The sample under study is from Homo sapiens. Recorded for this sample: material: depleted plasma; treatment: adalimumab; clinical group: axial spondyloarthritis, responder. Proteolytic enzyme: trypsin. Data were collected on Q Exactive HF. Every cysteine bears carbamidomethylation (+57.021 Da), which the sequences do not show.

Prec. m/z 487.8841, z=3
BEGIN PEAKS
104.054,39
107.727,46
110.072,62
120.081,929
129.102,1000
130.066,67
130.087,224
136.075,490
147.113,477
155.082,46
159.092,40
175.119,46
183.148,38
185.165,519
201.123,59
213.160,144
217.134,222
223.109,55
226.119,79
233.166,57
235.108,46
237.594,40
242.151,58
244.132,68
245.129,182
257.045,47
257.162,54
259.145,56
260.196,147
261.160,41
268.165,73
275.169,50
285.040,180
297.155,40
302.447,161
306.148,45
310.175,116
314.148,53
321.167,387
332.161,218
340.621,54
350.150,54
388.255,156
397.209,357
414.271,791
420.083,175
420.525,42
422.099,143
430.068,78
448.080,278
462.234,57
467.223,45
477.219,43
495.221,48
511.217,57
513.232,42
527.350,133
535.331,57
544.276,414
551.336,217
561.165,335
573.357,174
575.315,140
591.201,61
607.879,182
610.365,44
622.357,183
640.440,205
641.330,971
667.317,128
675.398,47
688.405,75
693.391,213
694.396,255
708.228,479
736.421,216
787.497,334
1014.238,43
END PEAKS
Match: EQHLFLPFSYK with an iron(III) ion in place of three protons (+52.911 Da) (unlocalised) (prob. 90%)
Taxon: Homo sapiens
Peak assignments: 129.102 = y1-H2O, 641.330 = y5, 120.081 = imm. F, 136.075 = imm. Y, 708.228 = b5, 147.113 = y1, 544.276 = y4, 321.167 = y5++, 397.209 = y3, 561.165 = b4, 448.080 = b3, 130.087 = y1-NH3, 217.134 = int. PF-CO, 332.161 = int. PFS, 245.129 = int. PF, 420.083 = a3, 310.175 = y2, 430.068 = b3-H2O, 110.072 = imm. H, 233.166 = int. LF-CO, 314.148 = int. PFS-H2O, 495.221 = int. PFSY, 235.108 = int. FS, 261.160 = int. LF